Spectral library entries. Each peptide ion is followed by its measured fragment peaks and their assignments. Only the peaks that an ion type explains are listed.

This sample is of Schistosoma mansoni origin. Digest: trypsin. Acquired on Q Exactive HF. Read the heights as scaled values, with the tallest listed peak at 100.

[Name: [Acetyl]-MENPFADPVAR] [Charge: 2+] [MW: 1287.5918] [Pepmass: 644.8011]
m/z | I(rel) | Ion
102.06 | 20 | immonium E
104.05 | 13 | immonium M
120.08 | 16 | immonium F
146.06 | 8 | a1
175.12 | 6 | y1
226.08 | 10 | int. EN-H2O
244.09 | 9 | int. EN
417.14 | 7 | b3
442.28 | 100 | y4
557.30 | 16 | y5
628.34 | 18 | y6
775.41 | 7 | y7
872.46 | 50 | y8
//
Confidence in the match: 0.99

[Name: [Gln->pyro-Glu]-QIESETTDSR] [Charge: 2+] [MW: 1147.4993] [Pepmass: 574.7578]
m/z | I(rel) | Ion
84.04 | 20 | a1
86.10 | 100 | immonium L/I
102.05 | 39 | immonium E
175.12 | 13 | y1
197.13 | 30 | a2
225.12 | 11 | b2
478.23 | 11 | y4
579.27 | 26 | y5
795.35 | 23 | y7
//
Confidence in the match: 0.99

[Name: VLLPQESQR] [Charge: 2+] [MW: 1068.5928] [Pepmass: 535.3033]
m/z | I(rel) | Ion
86.10 | 19 | immonium L/I
101.07 | 2 | immonium Q
175.12 | 4 | y1
185.16 | 26 | a2
213.16 | 32 | b2
226.12 | 4 | int. PQ
355.16 | 2 | int. PQE
364.17 | 2 | y6-NH3^2
390.21 | 5 | y3
519.25 | 9 | y4
630.28 | 4 | y5-NH3
647.31 | 15 | y5
727.34 | 3 | y6-NH3
744.36 | 100 | y6
857.45 | 18 | y7
970.53 | 2 | y8
//
Confidence in the match: 0.99

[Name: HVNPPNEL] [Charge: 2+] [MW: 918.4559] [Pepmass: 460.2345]
m/z | I(rel) | Ion
70.07 | 100 | immonium P
72.08 | 18 | immonium V
84.04 | 31 | immonium E-H2O
86.10 | 89 | immonium L/I
102.06 | 44 | immonium E
110.07 | 56 | immonium H
132.10 | 37 | y1
209.14 | 14 | a2
212.10 | 15 | int. NP
237.13 | 17 | b2
243.13 | 29 | y2-H2O
309.16 | 25 | int. NPP
333.17 | 79 | b3-H2O
351.18 | 59 | b3
423.20 | 5 | int. NPPN
438.20 | 16 | int. PPNE
448.23 | 41 | b4
569.29 | 8 | y5
659.33 | 30 | b6
771.34 | 5 | b7-NH3
//
Confidence in the match: 0.99